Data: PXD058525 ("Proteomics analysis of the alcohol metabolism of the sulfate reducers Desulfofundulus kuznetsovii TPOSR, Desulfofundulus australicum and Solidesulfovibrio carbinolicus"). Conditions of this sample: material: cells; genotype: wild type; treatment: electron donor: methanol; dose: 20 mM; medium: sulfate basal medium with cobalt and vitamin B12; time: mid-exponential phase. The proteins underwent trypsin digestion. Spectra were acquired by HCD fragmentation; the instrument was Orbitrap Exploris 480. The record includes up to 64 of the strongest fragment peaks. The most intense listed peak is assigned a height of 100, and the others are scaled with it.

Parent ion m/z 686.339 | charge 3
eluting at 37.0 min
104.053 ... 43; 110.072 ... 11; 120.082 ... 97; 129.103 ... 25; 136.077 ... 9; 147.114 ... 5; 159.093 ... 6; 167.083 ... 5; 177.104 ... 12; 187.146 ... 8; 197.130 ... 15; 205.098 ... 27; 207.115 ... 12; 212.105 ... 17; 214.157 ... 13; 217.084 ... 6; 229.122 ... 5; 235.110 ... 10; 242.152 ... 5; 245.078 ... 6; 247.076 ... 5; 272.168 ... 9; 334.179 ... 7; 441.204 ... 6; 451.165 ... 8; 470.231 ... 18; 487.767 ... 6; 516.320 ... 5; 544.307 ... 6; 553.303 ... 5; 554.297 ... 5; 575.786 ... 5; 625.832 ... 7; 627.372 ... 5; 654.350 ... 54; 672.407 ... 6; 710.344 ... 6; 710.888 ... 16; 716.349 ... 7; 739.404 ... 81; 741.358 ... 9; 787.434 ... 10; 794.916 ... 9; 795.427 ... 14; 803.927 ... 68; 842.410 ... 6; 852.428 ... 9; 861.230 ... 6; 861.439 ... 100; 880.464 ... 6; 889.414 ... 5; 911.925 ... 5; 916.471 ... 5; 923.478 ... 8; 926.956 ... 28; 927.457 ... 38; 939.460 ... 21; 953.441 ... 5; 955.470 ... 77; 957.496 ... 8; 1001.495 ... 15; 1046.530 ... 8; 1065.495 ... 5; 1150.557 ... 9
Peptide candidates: {"FGMDEGLGYIAFEAQRPR": "99%"}
Calculated monoisotopic mass: 2055.9836 Da; Share of listed intensity explained: 69%; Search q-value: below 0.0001; Neutral mass: 2055.995 Da; Residues whose order the peaks leave open: A11-E13, A14-R16, P17-R18
Peak assignments:
y2 272.168
y5 627.372
y8^2 487.767
y9^2 544.307
y10^2 625.832
y11^2 654.350
y12^2 710.888
y13^2 739.404
y14^2 803.927
y15^2 861.439
y16^2 926.956
y17^2 955.470
b2 205.098
b4 451.165
y8-NH3 957.496
y14-H2O^2 794.916
y15-H2O^2 852.428
a2 177.104
internal-DE-CO 217.084
internal-DE 245.078
internal-MD 247.076
internal-LGY 334.179
imm. M 104.053
imm. F 120.082
imm. Y 136.077
y16^2 13C 927.457
Apparently also in the isolation window: QITDLLDAAGMKYHVYDETIPNPTDENVHK, 5+, precursor 686.34. Ions: y1 147.114, b2 242.152, y6 741.358, y7 842.410, y8 939.460, y10 1150.557